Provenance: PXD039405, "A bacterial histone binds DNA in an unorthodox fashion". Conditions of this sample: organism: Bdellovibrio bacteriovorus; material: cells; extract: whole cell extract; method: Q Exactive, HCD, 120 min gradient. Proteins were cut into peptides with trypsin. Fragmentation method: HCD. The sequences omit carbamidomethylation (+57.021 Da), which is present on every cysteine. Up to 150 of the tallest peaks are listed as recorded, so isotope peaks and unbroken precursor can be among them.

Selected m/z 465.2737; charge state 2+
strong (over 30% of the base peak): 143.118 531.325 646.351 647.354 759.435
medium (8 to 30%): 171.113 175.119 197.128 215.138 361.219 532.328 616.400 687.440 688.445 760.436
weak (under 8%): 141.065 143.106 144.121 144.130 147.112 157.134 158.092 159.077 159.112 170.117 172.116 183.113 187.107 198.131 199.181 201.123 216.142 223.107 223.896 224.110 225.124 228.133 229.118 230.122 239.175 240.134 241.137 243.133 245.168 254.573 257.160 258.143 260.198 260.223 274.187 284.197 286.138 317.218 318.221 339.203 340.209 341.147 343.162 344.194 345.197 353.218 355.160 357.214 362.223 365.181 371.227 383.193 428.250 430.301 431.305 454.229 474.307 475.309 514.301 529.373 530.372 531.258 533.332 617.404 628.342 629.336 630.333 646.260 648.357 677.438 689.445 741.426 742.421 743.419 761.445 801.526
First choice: GLIDGISVR
Reliability: 99%
Other candidates: none
Mods: none
Elemental formula: C40H72N12O13
Bonds covered: 7 of 8
Protein match: Glyceraldehyde-3-phosphate dehydrogenase (B9G79_13380, A0A1Z3NAJ6)
Species: Bdellovibrio bacteriovorus
Residues whose order the peaks leave open: G1-L2
Fragment annotation:
646.351,y_6
531.325,y_5
647.354,y_6 iso1
143.118,a_2
759.435,y_7
532.328,y_5 iso1
760.436,y_7 iso1
171.113,b_2
361.219,y_3
175.119,y_1
229.118,int ID
648.357,y_6 iso2
474.307,y_4
344.194,y_3-NH3
201.123,int IS
628.342,y_6-H2O
286.138,int IDG
761.445,y_7 iso2
144.121,a_2 iso1
257.160,y_2-NH3
159.112,int SV-CO
362.223,y_3 iso1
533.332,y_5 iso2
741.426,y_7-H2O
357.214,int GISV
240.134,int GIS-H2O
158.092,y_1-NH3
284.197,b_3
274.187,y_2
187.107,int SV
172.116,b_2 iso1
258.143,int GIS
475.309,y_4 iso1
345.197,y_3-NH3 iso1
428.250,y_8-NH3^2+
183.113,int IS-H2O
514.301,y_5-NH3
241.137,int GIS-H2O iso1
230.122,int ID iso1
Probable co-eluting peptide: EIASVLGIK [z=2] - y_1 147.112, b_2 243.133, y_2 260.198, y_3 317.218, y_4 430.301, y_5 529.373, y_6 616.400, y_7 687.440